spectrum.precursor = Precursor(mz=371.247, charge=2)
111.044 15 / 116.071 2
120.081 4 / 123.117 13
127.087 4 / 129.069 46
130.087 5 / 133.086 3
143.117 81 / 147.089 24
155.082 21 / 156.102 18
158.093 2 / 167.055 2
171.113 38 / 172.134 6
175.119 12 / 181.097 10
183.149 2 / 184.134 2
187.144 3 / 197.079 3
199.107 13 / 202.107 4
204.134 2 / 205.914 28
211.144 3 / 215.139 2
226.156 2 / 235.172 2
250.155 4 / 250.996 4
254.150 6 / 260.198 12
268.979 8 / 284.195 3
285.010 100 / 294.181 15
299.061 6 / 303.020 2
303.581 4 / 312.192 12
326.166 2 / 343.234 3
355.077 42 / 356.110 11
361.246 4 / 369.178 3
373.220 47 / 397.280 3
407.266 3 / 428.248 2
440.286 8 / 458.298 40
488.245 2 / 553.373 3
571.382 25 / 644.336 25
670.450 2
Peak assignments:
y2: 260.198
y3: 361.246
y4: 458.298
y5: 571.382
y6: 670.450
b2: 171.113
b3: 284.195
y1-NH3: 130.087
y3-H2O: 343.234
y4-H2O: 440.286
y5-H2O: 553.373
a2: 143.117
int(LPT-H2O): 294.181
int(LPT): 312.192
Putative peptide: AVLPTIK [99%]
Backbone bonds with an ion: 5 of 6
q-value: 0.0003
Precursor neutral mass: 740.479 Da
Order not fixed by the main ion series: I6-K7

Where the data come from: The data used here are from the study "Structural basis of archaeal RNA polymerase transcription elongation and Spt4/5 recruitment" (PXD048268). Organism of origin: Pyrococcus furiosus. His-tag pulldown on MagneHis beads from lysed cells, acetone precipitation, SDS-PAGE with 23 gel slices, in-gel trypsin digestion, C18 nanoLC, Q Exactive HF DDA Top30; Mascot-merged results per lane. Sample details: material: His-tag affinity eluate from cell lysate; genotype: His-tagged rpoD (RNA polymerase subunit D); treatment: pulldown bait: His-tagged RNA polymerase; time: 12 hours growth; medium: half-strength SME with yeast extract, peptone, pyruvate; setting: 95 °C, anaerobic. Digested with trypsin. Acquisition instrument: Q Exactive HF.